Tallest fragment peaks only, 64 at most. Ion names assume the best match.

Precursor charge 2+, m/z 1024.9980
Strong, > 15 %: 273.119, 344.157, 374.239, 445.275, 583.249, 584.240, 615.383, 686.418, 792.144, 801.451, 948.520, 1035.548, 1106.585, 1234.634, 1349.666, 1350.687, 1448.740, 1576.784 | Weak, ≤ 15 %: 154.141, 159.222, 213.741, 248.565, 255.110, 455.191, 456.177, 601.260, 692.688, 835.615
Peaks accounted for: 374.239 y3+, 445.275 y4+, 615.383 y6+, 686.418 y7+, 801.451 y8+, 948.520 y9+, 1035.548 y10+, 1106.585 y11+, 1234.634 y12+, 1349.666 y13+, 1448.740 y14+, 1576.784 y16+, 273.119 b3+, 344.157 b4+, 601.260 b7+, 255.110 b3-H2O+, 455.191 b5-H2O+, 456.177 b5-NH3+, 583.249 b7-H2O+, 584.240 b7-NH3+
Hits: {"GTNAEGAVDQASFDAGIANIK": "high, 99%"}
PTMs: none | Elemental formula: C86H137N25O33 | Calculated mass: 2047.9811 Da | Precursor error: +0.2 ppm | Matched intensity: 83% | Bond coverage: 14 of 20 | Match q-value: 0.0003 | From protein: Tetratricopeptide repeat-containing protein (SAMN05444388_1117, A0A1M5T6F1) | Location: 353-373 | Organism: Flavobacterium johnsoniae | Measured neutral mass: 2047.981 Da | Residues whose order the peaks leave open: G1-N3, G6-A7, G16-I17, N19-K21

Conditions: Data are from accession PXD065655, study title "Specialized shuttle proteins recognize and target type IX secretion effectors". Sample organism: Flavobacterium johnsoniae. Sample conditions: strain: CJ1827 (streptomycin-resistant derivative of ATCC 17061); material: cell lysate; medium: Casitone Yeast Extract (CYE); extract: anti-GFP co-immunoprecipitation after DSSO cross-linking. The digestion used trypsin. Run on Q Exactive Plus. Where isotope peaks gave a fragment's charge, it was converted to its singly charged m/z.